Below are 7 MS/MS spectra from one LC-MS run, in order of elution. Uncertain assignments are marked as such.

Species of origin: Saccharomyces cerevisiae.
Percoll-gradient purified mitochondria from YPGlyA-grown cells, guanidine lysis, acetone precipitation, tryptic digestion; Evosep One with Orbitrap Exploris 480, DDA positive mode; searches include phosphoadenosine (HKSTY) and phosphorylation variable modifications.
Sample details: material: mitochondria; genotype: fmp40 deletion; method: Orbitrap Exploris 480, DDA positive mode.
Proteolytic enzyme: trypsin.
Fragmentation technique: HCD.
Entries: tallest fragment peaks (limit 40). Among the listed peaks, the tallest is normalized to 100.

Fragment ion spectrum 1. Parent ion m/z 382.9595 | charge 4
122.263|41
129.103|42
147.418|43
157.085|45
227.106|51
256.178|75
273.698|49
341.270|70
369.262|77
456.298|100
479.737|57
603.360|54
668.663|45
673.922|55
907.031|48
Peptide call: RVISPEEDAQTRK
Confidence: high
Could also be: none found
Intensity explained: 56% | Bond coverage: 4 of 12 | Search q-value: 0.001
Matched peaks: b4+ at 456.298; b3+ at 369.262; b2+ at 256.178; a3+ at 341.270; y8-H2O++ at 479.737; y5+ at 603.360; y1-H2O+ at 129.103

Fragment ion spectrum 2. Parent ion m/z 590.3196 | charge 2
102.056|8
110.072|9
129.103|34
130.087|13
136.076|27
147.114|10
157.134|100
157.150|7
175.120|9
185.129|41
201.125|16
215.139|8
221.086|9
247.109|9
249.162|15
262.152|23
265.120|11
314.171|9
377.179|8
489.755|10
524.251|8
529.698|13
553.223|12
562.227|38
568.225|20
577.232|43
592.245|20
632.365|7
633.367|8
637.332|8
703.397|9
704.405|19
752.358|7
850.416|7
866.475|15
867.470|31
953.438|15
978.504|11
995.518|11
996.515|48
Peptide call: AIEYADEKLK
Confidence: very high
Could also be: none found
Intensity explained: 41% | Bond coverage: 5 of 9 | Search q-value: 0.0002
Matched peaks: a2+ at 157.134; b2+ at 185.129; y1-H2O+ at 129.103; imm(Y) at 136.076; y7+ at 866.475; y1-NH3+ at 130.087; y8+ at 995.518; y1+ at 147.114; y8-NH3++ at 489.755; b3+ at 314.171; y6+ at 703.397; imm(E) at 102.056; y5+ at 632.365

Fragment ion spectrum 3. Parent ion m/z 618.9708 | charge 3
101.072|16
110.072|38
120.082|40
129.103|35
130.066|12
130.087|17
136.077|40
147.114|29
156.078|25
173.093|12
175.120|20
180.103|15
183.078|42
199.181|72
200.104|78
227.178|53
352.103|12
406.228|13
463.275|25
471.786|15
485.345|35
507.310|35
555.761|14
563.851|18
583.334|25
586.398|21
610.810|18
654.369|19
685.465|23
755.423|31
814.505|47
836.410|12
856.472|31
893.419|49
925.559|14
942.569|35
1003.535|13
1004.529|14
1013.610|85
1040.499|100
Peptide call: ATIM(ox)GM(ox)SQFTTASHIAR
Confidence: high
Could also be: none found
Intensity explained: 20% | Bond coverage: 7 of 16 | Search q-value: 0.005
Matched peaks: imm(F) at 120.082; imm(H) at 110.072; y8+ at 856.472; y7+ at 755.423; y5+ at 583.334; y1+ at 175.120; y6+ at 654.369; imm(Q) at 101.072; y9+ at 1003.535; b2+ at 173.093

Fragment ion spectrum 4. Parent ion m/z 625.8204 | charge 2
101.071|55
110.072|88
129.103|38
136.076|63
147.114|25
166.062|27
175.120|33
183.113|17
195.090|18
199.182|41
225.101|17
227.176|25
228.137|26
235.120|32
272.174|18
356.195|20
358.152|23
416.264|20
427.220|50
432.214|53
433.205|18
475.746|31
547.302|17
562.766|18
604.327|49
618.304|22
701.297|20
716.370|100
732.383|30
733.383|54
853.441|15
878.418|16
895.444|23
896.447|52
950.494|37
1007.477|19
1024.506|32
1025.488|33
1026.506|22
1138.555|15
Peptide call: LNQYQGGFAPR
Confidence: very high
Could also be: none found
Intensity explained: 27% | Bond coverage: 7 of 10 | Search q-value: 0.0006
Matched peaks: imm(Y) at 136.076; imm(Q) at 101.071; y6+ at 604.327; y1+ at 175.120; y7+ at 732.383; b2+ at 228.137; y8+ at 895.444; b3+ at 356.195; y2+ at 272.174; y5+ at 547.302; y8-NH3+ at 878.418

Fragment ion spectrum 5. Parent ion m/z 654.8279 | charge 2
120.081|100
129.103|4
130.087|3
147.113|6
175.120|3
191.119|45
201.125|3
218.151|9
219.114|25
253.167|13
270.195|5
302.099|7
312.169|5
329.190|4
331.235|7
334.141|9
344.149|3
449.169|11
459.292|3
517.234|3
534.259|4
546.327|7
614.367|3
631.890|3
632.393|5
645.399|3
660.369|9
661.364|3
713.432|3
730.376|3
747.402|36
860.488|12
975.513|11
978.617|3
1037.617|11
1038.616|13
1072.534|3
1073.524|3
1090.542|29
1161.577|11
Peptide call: FADDLSNSQLAK
Confidence: very high
Could also be: none found
Intensity explained: 81% | Bond coverage: 11 of 11 | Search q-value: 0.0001
Matched peaks: imm(F) at 120.081; a2+ at 191.119; y7+ at 747.402; y10+ at 1090.542; b2+ at 219.114; y8+ at 860.488; b4+ at 449.169; y11+ at 1161.577; y9+ at 975.513; y6+ at 660.369; b3+ at 334.141; y2+ at 218.151; internal-ADD at 302.099; y5+ at 546.327; y3+ at 331.235; y1+ at 147.113; y1-H2O+ at 129.103; y2-NH3+ at 201.125; y1-NH3+ at 130.087; internal-DDL at 344.149; y7-NH3+ at 730.376; y10-NH3+ at 1073.524; y4+ at 459.292; y10-H2O+ at 1072.534
Further peaks fit a co-eluting peptide: LRPNIVIATPGR [z=2] - y1+ at 175.120; b2+ at 270.195; y6+ at 614.367; y7+ at 713.432; b9+ at 978.617; y10+ at 1037.617

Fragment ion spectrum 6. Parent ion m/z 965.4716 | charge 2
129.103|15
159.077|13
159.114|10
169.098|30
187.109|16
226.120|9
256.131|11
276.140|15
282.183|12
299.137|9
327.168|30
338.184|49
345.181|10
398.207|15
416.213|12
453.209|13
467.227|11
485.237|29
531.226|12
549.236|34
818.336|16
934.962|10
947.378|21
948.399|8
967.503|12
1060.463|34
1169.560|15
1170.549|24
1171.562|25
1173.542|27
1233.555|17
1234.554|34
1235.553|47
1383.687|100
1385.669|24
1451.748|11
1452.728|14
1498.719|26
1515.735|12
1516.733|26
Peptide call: SVSAAPAIPQYSVSDYM(ox)K
Confidence: low
Could also be: none found
Matched peaks: b2-H2O+ at 169.098; b4-H2O+ at 327.168; y10+ at 1233.555; b2+ at 187.109; y2-H2O+ at 276.140; y1-H2O+ at 129.103; b5-H2O+ at 398.207; b5+ at 416.213; b3-H2O+ at 256.131; a2+ at 159.114; b4+ at 345.181

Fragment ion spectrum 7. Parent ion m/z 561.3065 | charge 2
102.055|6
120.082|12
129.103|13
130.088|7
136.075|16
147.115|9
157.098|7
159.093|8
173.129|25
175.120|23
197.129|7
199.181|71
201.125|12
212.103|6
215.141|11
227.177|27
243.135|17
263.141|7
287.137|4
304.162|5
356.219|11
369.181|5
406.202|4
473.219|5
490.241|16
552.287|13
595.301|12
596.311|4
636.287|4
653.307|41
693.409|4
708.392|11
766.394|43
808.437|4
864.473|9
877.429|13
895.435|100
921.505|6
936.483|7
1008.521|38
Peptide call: ILELYWER
Confidence: very high
Could also be: none found
Intensity explained: 72% | Bond coverage: 7 of 7 | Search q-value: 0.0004
Matched peaks: y6+ at 895.435; a2+ at 199.181; y5+ at 766.394; y4+ at 653.307; y7+ at 1008.521; b2+ at 227.177; y1+ at 175.120; internal-LE at 243.135; y3+ at 490.241; imm(Y) at 136.075; y6-H2O+ at 877.429; internal-LE-CO at 215.141; b3+ at 356.219; imm(W) at 159.093; imm(E) at 102.055; y3-NH3+ at 473.219; y2+ at 304.162; y4-NH3+ at 636.287; y2-NH3+ at 287.137; internal-ELY at 406.202